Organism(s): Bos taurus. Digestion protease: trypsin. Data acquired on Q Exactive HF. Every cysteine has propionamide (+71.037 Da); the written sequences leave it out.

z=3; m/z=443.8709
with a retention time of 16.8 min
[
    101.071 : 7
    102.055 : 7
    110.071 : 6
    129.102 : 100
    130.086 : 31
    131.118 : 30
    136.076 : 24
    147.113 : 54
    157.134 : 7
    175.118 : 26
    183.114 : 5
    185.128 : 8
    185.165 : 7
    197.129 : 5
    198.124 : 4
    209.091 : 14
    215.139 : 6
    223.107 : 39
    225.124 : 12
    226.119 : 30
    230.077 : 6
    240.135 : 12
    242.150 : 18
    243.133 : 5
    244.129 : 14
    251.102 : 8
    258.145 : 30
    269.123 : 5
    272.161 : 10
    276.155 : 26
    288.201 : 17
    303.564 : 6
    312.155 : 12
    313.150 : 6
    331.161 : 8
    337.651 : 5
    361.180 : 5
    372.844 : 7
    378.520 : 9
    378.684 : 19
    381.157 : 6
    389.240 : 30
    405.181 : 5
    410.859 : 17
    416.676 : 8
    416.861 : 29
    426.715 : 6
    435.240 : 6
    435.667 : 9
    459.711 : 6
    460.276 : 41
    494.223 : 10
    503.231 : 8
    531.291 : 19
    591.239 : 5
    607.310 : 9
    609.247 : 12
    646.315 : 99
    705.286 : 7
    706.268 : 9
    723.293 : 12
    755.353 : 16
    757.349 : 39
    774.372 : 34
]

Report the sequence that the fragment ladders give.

Precursor record: m/z 443.8709 | charge 3+ | neutral mass 1328.591 Da.

Series: y; read from: C-terminus; start: water plus a proton (19.018):
y1 147.113: +128.095 = K
y2 276.155: +129.042 = E
y3 389.240: +113.085 = L/I
y4 460.276: +71.036 = A
y5 607.310: +147.034 = M(+15.99)
Delta (MH+ - last y): 722.29 = an unread stretch

From a start of one proton (1.007), the b ions read from the N-terminal end:
b2 244.129: +243.122 = a gap that could be D + K, or R + S
b3 331.161: +87.032 = S
b4 494.223: +163.062 = Y
b5 609.247: +115.024 = D
b6 723.293: +114.046 = N

Partial sequence: [gap 243.122]SYDNM[+15.9949]ALEK. I and L are not distinguished.

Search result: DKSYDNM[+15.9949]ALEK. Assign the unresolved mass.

243.122 Da is DK, whose residues add up to 243.122.
Whole peptide: calculated 1328.592 Da, measured 1328.591.

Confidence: 99%
Fragment annotation: 102.055 = imm(E); 129.102 = y1-H2O; 130.086 = y1-NH3; 136.076 = imm(Y); 147.113 = y1; 226.119 = b2-H2O; 244.129 = b2; 258.145 = y2-H2O; 276.155 = y2; 313.150 = b3-H2O; 331.161 = b3; 361.180 = y6(2+); 389.240 = y3; 435.667 = b7(2+); 460.276 = y4; 494.223 = b4; 591.239 = b5-H2O; 607.310 = y5; 609.247 = b5; 705.286 = b6-H2O; 706.268 = b6-NH3; 723.293 = b6